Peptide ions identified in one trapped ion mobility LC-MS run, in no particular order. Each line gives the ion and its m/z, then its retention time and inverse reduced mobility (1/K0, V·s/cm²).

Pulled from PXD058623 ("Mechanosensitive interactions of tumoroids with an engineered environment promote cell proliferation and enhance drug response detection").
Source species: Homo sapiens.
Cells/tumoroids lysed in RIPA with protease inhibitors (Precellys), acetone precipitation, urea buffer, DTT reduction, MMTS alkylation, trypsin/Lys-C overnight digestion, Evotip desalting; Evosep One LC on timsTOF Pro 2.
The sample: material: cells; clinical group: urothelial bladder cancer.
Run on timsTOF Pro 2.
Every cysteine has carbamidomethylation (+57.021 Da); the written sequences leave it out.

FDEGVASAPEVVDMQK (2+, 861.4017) RT 27.2 min; 1/K0 = 1.051
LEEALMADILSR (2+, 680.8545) RT 37.8 min; 1/K0 = 0.956
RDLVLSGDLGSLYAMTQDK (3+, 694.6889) RT 36.2 min; 1/K0 = 0.947
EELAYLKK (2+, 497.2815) RT 13.7 min; 1/K0 = 0.821
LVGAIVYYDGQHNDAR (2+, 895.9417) RT 22.8 min; 1/K0 = 1.123
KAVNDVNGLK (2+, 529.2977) RT 7.9 min; 1/K0 = 0.828
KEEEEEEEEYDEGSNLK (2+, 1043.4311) RT 11.7 min; 1/K0 = 1.129
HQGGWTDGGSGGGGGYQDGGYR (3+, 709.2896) RT 12.8 min; 1/K0 = 0.809
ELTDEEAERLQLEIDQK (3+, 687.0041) RT 28.6 min; 1/K0 = 0.886
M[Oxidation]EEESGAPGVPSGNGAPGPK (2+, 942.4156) RT 12.9 min; 1/K0 = 1.027
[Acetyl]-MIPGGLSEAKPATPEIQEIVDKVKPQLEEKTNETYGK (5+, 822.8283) RT 37.6 min; 1/K0 = 1.035
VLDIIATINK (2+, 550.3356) RT 33.3 min; 1/K0 = 0.874
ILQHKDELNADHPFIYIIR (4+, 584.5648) RT 30.0 min; 1/K0 = 0.875
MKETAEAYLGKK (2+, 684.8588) RT 10.7 min; 1/K0 = 0.973